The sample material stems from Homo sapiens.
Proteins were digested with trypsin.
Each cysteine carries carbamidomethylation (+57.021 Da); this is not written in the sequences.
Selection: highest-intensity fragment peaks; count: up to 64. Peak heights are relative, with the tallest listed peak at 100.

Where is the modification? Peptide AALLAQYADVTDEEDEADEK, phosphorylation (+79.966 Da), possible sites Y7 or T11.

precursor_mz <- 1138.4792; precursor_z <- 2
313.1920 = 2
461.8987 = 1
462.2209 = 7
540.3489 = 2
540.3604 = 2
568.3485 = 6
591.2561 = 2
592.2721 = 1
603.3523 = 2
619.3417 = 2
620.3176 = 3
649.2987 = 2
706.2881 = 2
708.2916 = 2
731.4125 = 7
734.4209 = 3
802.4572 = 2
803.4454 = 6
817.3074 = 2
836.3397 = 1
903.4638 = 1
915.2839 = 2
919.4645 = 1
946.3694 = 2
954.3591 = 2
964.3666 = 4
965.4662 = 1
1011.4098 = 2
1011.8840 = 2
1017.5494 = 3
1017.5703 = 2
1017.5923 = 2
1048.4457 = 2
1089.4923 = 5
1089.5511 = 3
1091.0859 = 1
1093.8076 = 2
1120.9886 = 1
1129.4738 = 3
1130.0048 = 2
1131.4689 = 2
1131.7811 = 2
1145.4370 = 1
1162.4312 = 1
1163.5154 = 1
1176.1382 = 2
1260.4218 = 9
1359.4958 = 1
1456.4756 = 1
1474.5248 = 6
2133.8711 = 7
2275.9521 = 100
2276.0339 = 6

The residue carrying it is T11: AALLAQYADVT[+79.9663]DEEDEADEK. Supporting ion data: b7 at 731.4125, y10 at 1260.4218 and y12 at 1474.5248. Fit: T11, not Y7.

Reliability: high, 99%
Fragment matches:
ion	m/z
y4	462.2209
a6	540.3489
b6	568.3485
y5	591.2561
y6	706.2881
b7	731.4125
b8	802.4572
y7-H2O	817.3074
y8-H2O	946.3694
y16^2+	954.3591
y8	964.3666
parent-H3PO4^2+	1089.4923
parent-H2O^2+	1129.4738
y10-H3PO4	1162.4312
y10	1260.4218
y11	1359.4958
y12-H2O	1456.4756
y12	1474.5248
y18	2133.8711
parent	2275.9521